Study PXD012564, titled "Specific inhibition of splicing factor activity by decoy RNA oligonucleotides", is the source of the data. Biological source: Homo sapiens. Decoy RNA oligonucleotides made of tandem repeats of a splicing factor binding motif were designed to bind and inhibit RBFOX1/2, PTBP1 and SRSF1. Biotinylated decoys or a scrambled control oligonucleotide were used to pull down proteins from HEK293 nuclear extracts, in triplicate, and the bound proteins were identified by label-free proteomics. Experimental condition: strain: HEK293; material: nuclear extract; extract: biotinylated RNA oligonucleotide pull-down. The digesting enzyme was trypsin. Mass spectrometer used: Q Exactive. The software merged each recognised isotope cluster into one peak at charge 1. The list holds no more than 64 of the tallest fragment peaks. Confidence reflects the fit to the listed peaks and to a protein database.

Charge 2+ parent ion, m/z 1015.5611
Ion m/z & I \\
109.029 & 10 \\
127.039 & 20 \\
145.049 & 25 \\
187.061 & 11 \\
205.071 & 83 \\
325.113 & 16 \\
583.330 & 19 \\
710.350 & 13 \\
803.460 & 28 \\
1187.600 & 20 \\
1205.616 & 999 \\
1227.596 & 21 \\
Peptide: KLVDLAAGGATAAEVTKAESK (tentative)
Observed mass: 2029.108 Da
Peak identities: y12 at 1205.616